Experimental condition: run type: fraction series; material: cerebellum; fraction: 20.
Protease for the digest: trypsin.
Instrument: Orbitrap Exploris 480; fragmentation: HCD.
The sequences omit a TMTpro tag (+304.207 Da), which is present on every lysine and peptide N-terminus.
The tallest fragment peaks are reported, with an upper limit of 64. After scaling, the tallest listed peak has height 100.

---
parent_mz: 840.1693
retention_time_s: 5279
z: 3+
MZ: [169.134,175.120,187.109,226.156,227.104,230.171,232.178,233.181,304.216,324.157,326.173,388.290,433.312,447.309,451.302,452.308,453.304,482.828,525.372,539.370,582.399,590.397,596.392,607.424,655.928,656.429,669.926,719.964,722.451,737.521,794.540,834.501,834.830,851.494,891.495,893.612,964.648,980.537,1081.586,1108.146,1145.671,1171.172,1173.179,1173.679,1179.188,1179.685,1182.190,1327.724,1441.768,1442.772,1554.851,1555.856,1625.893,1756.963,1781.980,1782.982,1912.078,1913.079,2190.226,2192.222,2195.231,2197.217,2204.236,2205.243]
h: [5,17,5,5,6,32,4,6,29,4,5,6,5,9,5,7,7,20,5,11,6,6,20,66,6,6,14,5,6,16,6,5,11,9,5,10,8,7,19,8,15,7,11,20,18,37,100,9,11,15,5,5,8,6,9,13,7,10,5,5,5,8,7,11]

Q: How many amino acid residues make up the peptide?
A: Its length is 14 residues.

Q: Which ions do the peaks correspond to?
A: y1 175.120, y2 607.424, y2^2 304.216, y3 722.451, y4 851.494, y5 980.537, y6 1081.586, y8 1327.724, y9 1441.768, y10 1554.851, y11 1625.893, y13 1781.980, y13^2 891.495, b1 737.521, b2 794.540, b3 893.612, b3^2 447.309, b4 964.648, b4^2 482.828, b5^2 539.370, b6^2 596.392, b7^2 669.926, b10^2 834.501, b12 1912.078, y2-NH3 590.397, y9 isotope 1442.772, y10 isotope 1555.856, y13 isotope 1782.982, b12 isotope 1913.079

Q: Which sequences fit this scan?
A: KGVAINFVTEEDKR (0.99)

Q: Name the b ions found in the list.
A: b1, b2, b3, b4, b5, b6, b7, b10 and b12.

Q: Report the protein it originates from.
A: Eukaryotic initiation factor 4A-II (Eif4a2, P10630), residues 370 to 383.